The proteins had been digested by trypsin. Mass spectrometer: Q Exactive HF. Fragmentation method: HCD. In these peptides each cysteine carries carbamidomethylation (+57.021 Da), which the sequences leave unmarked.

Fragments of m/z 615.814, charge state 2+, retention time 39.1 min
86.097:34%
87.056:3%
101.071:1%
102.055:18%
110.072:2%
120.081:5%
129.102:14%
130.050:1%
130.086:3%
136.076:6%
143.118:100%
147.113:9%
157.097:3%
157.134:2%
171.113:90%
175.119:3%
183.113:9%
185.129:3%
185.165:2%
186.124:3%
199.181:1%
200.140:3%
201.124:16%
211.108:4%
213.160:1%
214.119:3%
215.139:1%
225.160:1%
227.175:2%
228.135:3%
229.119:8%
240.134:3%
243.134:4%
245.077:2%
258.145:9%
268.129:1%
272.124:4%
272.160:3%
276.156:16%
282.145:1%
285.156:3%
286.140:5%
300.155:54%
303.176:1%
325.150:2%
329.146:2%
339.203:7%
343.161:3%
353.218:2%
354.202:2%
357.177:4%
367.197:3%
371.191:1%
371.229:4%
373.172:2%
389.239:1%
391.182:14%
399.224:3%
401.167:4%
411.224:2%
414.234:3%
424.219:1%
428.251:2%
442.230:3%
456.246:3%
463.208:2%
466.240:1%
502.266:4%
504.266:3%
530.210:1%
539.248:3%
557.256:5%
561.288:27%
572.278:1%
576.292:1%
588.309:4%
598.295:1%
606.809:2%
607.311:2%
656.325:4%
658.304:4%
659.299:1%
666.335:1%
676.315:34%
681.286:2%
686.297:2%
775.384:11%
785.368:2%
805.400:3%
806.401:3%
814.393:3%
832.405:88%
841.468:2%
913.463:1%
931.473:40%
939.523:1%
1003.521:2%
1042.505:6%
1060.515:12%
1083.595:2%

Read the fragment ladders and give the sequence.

The precursor is at m/z 615.814, its charge is 2+, and its neutral mass is 1229.613 Da.

y series from the C-terminal end, starting value H2O + H+ (19.018):
y1 147.113: +128.095 = K
y2 276.156: +129.043 = E
y3 391.182: +115.026 = D
y4 504.266: +113.084 = L/I
y5 561.288: +57.022 = G
y6 676.315: +115.027 = D
y7 775.384: +99.069 = V
y8 832.405: +57.021 = G
y9 931.473: +99.068 = V
y10 1060.515: +129.042 = E
Interval from the last y ion to the full peptide (MH+): 170.11 = possibly A + V, or G + L/I

b series, N-terminal end first, starting from the mass of a proton (1.007):
b2 171.113: +170.106 = possibly A + V, or G + L/I
b3 300.155: +129.042 = E
b4 399.224: +99.069 = V
b5 456.246: +57.022 = G

So far the sequence reads {170.106}EVGVDGLDEK, with masses in place of the unread parts. Leu and Ile weigh the same, so both are written L.

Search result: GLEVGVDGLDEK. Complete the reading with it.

GL accounts for the 170.106 gap (calc. 170.106).
Calculated mass 1229.614 Da; observed 1229.613 Da.

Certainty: very strong
Fragment ions: L/I immonium at 86.097 | E immonium at 102.055 | y1-H2O at 129.102 | y1-NH3 at 130.086 | a2 at 143.118 | y1 at 147.113 | internal VG at 157.097 | b2 at 171.113 | internal EV-CO at 201.124 | internal EV-H2O at 211.108 | internal LE-CO at 215.139 | internal EV at 229.119 | internal LE at 243.134 | internal DE at 245.077 | y2-H2O at 258.145 | internal EVG-H2O at 268.129 | internal GVD at 272.124 | a3 at 272.160 | y2 at 276.156 | b3-H2O at 282.145 | internal EVG at 286.140 | b3 at 300.155 | internal GVDG at 329.146 | internal VGVD at 371.191 | a4 at 371.229 | y3-H2O at 373.172 | y3 at 391.182 | b4 at 399.224 | internal DGLD at 401.167 | a5 at 428.251 | b5 at 456.246 | y9++ at 466.240 | y4 at 504.266 | y5 at 561.288 | precursor-H2O++ at 606.809 | precursor-H2O++ M+1 at 607.311 | y6-H2O at 658.304 | y6 at 676.315 | y7 at 775.384 | y8-H2O at 814.393 | y8 at 832.405 | y9-H2O at 913.463 | y9 at 931.473 | y10-H2O at 1042.505 | y10 at 1060.515